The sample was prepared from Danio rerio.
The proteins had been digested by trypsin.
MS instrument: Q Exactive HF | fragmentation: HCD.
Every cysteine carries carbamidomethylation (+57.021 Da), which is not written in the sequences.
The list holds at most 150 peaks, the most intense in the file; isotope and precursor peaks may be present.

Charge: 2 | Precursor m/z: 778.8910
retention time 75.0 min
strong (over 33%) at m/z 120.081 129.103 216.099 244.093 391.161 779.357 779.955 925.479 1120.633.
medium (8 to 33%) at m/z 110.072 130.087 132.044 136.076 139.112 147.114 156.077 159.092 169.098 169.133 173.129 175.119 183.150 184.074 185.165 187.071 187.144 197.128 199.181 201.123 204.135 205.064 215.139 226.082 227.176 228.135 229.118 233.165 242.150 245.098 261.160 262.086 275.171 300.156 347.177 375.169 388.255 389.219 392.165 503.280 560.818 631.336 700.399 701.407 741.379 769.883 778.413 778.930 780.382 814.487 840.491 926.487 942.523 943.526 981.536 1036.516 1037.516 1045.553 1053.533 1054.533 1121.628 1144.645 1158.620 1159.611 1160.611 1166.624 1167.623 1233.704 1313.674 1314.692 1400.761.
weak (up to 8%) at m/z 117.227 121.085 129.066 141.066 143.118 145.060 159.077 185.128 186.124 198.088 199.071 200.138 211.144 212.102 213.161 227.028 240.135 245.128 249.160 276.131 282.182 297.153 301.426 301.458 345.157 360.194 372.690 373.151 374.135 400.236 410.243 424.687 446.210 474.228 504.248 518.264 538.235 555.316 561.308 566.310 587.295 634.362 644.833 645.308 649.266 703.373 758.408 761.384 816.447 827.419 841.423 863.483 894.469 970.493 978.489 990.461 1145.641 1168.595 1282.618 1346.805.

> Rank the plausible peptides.
NEFLQFFQDLAGK
Assignment confidence: secure, 99%

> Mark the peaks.
y1 = 147.114, y2 = 204.135, y3 = 275.171, y4 = 388.255, y5 = 503.280, y6 = 631.336, y8 = 925.479, y9 = 1053.533, y10 = 1166.624, y11 = 1313.674, b2 = 244.093, b3 = 391.161, b4 = 504.248, b10 = 1282.618, y1-18 = 129.103, y1-17 = 130.087, y2-18 = 186.124, y7-17 = 761.384, y9-17 = 1036.516, y9-18^2 = 518.264, b2-18 = 226.082, b3-18 = 373.151, b3-17 = 374.135, a2 = 216.099, precursor-18^2 = 769.883, int. AG = 129.066, int. LA = 185.128, int. DL-28 = 201.123, int. DL = 229.118, int. FL-28 = 233.165, int. LQ = 242.150, int. FL = 261.160, int. DLA = 300.156, int. FLQ = 389.219, imm(F) = 120.081, imm(F) iso1 = 121.085, b2 iso1 = 245.098, b3 iso1 = 392.165, y8 iso1 = 926.487, y9-17 iso1 = 1037.516, y9 iso1 = 1054.533, y10 iso1 = 1167.623

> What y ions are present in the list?
y1, y2, y3, y4, y5, y6, y8, y9, y10 and y11.

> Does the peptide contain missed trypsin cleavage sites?
No missed sites.